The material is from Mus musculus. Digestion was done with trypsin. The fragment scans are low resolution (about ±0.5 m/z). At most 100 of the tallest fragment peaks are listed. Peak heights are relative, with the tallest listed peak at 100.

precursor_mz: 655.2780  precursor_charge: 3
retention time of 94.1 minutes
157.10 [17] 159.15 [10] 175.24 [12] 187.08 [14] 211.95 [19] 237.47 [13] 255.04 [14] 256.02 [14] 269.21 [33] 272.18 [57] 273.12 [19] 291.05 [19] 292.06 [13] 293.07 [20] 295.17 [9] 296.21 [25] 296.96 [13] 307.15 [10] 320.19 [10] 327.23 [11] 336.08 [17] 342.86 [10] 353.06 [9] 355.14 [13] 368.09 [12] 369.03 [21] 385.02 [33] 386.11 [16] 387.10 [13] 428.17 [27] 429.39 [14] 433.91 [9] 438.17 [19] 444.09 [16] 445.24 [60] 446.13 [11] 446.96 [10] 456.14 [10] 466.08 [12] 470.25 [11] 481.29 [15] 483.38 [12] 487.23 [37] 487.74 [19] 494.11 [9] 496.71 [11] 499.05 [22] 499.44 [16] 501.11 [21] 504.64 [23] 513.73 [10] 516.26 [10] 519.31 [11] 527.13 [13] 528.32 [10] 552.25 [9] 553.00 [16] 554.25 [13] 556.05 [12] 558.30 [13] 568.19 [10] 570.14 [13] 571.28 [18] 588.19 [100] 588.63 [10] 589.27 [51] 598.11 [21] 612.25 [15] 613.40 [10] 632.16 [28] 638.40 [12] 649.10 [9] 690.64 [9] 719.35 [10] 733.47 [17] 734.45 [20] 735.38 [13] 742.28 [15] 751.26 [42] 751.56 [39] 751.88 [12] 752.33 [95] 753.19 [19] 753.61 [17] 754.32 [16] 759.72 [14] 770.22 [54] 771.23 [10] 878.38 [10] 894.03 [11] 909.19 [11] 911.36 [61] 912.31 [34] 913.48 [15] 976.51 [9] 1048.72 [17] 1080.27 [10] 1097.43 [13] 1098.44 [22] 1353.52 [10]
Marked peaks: 175.24 is y1 +R, 272.18 is y2 +P, 487.23 is y4 +TN, 588.19 is y5 +T, 751.26 is y6 +Y, 911.36 is y7 +C[Carbamidomethyl], 1097.43 is y8 +W, 733.47 is y12^2, 211.95 is b2 +NP, 327.23 is b3 +D, 499.05 is b5 +GD, 770.22 is b8 +VN[Deamidated]G, 527.13 is b10^2 +PW, 157.10 is y1-18, 598.11 is b6 or y9^2, 159.15 is imm W, 771.23 is b8 iso1, 912.31 is y7 iso1
Assignment: NPDGDVN[Deamidated]GPWC[Carbamidomethyl]YTTNPR
Match probability: 0.90
Modified residues: deamidation on N7 and carbamidomethylation on C11
Molecular formula: C83H118N24O30S
Calculated monoisotopic mass: 1962.8166 Da
Error: -2.3 ppm
From protein: Plasminogen (Plg, P20918)
Location: 533-549
Taxon: Mus musculus
Observed mass: 1962.812 Da
Order not fixed by the main ion series: N1-P2, G4-D5, V6-G8, T14-N15